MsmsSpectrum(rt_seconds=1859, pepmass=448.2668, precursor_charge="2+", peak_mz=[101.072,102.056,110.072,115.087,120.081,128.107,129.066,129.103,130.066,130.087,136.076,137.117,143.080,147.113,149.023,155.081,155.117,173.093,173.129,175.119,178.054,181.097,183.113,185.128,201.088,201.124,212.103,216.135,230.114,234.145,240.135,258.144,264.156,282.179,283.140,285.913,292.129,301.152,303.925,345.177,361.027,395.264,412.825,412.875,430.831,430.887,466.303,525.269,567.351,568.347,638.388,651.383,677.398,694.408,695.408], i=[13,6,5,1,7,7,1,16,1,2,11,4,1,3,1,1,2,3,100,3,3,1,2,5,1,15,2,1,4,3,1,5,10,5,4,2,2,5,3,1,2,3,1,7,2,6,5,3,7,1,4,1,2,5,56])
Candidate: TVGATALPR(+10.01)
Estimated confidence: 0.99
Alternatives: none
Modified residues: a heavy SILAC label on R9 | Precursor mass error: +3.1 ppm | Explained intensity: 65% | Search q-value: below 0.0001
Peak assignments:
ion	m/z
int GA-CO	101.072
int GA	129.066
int AT-H2O	155.081
int AT	173.093
a2	173.129
b2-H2O	183.113
y1	185.128
b2	201.124
int GAT-H2O	212.103
int GAT	230.114
b3-H2O	240.135
b3	258.144
y2	282.179
int GATA	301.152
y3	395.264
y4	466.303
y5	567.351
y6	638.388
y7-H2O	677.398
y7	695.408

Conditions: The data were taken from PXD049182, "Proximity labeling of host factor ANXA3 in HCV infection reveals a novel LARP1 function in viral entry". The sample: organism: Homo sapiens; hepatitis C virus; strain: Huh7.5; material: cell lysate streptavidin pull-down; extract: biotinylated proteins, streptavidin enrichment, in-gel trypsin digest. Enzyme used for proteolysis: trypsin. Fragmentation: HCD; instrument: Q Exactive.